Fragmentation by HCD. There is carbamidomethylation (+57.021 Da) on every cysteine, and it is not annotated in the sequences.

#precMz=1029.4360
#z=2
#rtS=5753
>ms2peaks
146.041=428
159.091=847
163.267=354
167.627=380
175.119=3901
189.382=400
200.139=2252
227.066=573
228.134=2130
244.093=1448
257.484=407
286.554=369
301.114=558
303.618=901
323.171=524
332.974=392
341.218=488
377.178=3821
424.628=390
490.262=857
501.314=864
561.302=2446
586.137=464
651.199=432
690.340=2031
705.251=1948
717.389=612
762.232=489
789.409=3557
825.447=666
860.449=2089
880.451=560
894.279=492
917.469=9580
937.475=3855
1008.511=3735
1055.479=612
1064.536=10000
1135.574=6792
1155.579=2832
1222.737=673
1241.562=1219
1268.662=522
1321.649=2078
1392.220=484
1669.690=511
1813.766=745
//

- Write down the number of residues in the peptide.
  Number of residues: 19.

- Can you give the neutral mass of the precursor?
  With 1.00728 as the proton mass, (m/z − 1.00728) × 2 = 2056.857 Da.

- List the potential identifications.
  QGSCGSCWAFGAVEAISDR
Posterior probability: 0.90
Competing matches: nothing close

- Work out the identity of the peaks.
  1064.536: y10
917.469: y9
1135.574: y11
175.119: y1
377.178: y3
789.409: y7
561.302: y5
228.134: internal-GAV
860.449: y8
1321.649: y12
690.340: y6
490.262: y4
159.091: imm. W

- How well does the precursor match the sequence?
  -7.6 ppm, based on a calculated m/z of 1029.4438.

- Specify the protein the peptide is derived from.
  Cathepsin B (CTSB, P07858), residues 102 to 120.

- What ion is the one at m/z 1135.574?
  m/z 1135.574 = y11; the last 11 residues (AFGAVEAISDR), charge 1+.

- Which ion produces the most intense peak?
  The annotation at m/z 1064.536 is y10, which stands for the last 10 residues (FGAVEAISDR), charge 1+.